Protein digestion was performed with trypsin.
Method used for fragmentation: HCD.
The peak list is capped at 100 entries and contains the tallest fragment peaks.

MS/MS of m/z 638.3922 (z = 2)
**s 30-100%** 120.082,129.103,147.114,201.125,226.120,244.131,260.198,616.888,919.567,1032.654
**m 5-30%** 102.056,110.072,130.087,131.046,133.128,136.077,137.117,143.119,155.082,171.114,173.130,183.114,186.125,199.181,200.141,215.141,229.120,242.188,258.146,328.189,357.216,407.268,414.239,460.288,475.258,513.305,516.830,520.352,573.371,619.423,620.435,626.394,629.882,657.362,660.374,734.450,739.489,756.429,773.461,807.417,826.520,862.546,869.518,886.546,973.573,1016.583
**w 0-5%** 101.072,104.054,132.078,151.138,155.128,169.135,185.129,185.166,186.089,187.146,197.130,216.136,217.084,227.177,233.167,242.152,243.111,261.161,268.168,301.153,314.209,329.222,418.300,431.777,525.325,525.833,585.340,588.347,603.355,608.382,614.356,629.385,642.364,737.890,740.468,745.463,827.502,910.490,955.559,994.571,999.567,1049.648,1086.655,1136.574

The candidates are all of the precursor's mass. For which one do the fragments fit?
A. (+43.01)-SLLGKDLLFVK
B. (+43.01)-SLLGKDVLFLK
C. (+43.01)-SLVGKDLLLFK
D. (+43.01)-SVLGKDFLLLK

Selected: B, (+43.01)-SLLGKDVLFLK.

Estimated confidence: 99%
Matched peaks: b(2)-H2O+ (226.120), y(8)+ (919.567), immonium F (120.082), y(1)+ (147.114), b(2)+ (244.131), y(1)-H2O+ (129.103), y(9)+ (1032.654), y(2)+ (260.198), y(9)++ (516.830), y(1)-NH3+ (130.087), y(6)+ (734.450), y(3)+ (407.268), parent-NH3++ (629.882), b(3)+ (357.216), y(10)++ (573.371), y(7)+ (862.546), y(4)+ (520.352), b(7)+ (756.429), b(6)+ (657.362), y(5)+ (619.423), y(8)++ (460.288), b(8)+ (869.518), internal GK (186.125), internal LG-CO (143.119), b(4)+ (414.239), internal LG (171.114), b(9)+ (1016.583), internal LL-CO (199.181), internal DVL (328.189), internal DVLF (475.258), b(1)+ (131.046), y(2)-H2O+ (242.188), parent-H2O++ (629.385), internal LL (227.177), b(9)-NH3+ (999.567), internal LF-CO (233.167), a(2)+ (216.136), internal GKD (301.153), y(7)++ (431.777), a(3)+ (329.222), internal LF (261.161)